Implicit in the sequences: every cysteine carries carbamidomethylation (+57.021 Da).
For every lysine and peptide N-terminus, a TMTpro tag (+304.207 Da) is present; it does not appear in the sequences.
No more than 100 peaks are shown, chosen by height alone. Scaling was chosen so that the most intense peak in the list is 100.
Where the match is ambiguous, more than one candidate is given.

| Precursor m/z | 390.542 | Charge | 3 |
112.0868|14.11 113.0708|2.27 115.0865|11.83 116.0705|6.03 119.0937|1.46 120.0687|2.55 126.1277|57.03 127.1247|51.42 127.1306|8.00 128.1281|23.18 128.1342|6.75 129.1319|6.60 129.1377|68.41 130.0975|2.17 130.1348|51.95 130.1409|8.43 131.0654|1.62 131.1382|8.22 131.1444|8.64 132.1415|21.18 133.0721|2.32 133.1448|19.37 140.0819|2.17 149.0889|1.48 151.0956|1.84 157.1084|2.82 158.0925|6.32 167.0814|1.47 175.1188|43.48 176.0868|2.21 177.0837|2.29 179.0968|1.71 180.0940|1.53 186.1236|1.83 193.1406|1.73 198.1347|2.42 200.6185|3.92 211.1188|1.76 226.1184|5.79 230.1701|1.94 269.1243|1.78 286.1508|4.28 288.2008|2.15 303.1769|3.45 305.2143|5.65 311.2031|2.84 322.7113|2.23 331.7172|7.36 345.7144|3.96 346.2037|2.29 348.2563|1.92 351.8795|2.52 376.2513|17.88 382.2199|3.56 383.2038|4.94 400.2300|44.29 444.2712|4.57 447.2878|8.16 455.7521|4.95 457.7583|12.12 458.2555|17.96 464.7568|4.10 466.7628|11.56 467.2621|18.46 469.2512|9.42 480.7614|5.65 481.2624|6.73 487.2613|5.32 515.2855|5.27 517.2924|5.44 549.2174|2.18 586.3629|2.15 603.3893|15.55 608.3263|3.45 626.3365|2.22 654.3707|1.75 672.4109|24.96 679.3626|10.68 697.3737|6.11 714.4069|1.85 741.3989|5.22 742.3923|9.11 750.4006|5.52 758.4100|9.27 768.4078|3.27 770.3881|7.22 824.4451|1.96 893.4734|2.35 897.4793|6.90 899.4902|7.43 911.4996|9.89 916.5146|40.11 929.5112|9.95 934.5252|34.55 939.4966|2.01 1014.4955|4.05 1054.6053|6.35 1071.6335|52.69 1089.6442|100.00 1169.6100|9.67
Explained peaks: 175.1188 -> y1, 303.1769 -> y2, 400.2300 -> y3, 200.6185 -> y3^2+, 376.2513 -> b1, 447.2878 -> b2, 603.3893 -> b3, 770.3881 -> b4, 157.1084 -> y1-18, 158.0925 -> y1-17, 286.1508 -> y2-17, 382.2199 -> y3-18, 383.2038 -> y3-17, 469.2512 -> y4-98, 549.2174 -> y4-18, 586.3629 -> b3-17, 672.4109 -> b4-98, 348.2563 -> a1, 742.3923 -> a4, 1169.6100 -> prec, 112.0868 -> imm R-17, 305.2143 -> tag ion, 126.1277 -> reporter ion, 127.1247 -> reporter ion, 127.1306 -> reporter ion, 128.1281 -> reporter ion, 128.1342 -> reporter ion, 129.1319 -> reporter ion, 129.1377 -> reporter ion, 130.1348 -> reporter ion, 130.1409 -> reporter ion, 131.1382 -> reporter ion, 131.1444 -> reporter ion, 132.1415 -> reporter ion, 133.1448 -> reporter ion
Leading candidate: AARS[Phospho]PQR (prob. 99%)
PTMs: phosphorylation on S4
Chemical formula: C39[13C]7H82N15[15N]2O16P
Monoisotopic mass: 1168.6039 Da
Matched intensity: 53%
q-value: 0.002
Neutral mass: 1168.604 Da

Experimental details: Taxon: Rattus norvegicus. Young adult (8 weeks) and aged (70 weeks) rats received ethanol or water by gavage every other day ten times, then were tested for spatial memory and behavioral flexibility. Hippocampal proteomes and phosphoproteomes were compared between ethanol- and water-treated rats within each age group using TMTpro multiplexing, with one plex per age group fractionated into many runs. Sample conditions: material: hippocampus; time: young adult (8 weeks old at start); extract: phosphopeptide enrichment; tmt mix: ethanol gavage and water gavage rats; fraction: 10. Digestion was done with trypsin. Instrument: Q Exactive HF.